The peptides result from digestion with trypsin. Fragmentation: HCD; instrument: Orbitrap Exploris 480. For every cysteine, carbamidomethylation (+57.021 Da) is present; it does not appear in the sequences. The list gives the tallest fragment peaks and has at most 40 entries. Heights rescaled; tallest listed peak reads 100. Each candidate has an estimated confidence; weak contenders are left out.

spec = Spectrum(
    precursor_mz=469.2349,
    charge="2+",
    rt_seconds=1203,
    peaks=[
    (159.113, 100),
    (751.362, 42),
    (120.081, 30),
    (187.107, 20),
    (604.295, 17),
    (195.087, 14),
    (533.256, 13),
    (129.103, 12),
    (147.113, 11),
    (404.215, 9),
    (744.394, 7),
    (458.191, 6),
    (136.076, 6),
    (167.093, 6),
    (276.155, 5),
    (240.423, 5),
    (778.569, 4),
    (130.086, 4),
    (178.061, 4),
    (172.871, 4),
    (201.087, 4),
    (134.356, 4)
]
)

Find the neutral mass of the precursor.
936.455 Da, which is the difference m/z − 1.00728 multiplied by 2.

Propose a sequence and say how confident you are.
SVFAEGAEK
Estimated confidence: secure

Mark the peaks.
  147.11 y1 +K
  276.16 y2 +E
  404.22 y4 +GA
  533.26 y5 +E
  604.30 y6 +A
  751.36 y7 +F
  187.11 b2 +SV
  129.10 y1-18
  130.09 y1-17
  159.11 a2
  201.09 internal AE
  120.08 imm(F)

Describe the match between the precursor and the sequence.
The error is 0.0 ppm relative to the theoretical m/z of 469.2349.

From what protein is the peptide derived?
DNA polymerase III subunit alpha (dnaE, Q8X8X5, Escherichia coli), residues 725 to 733.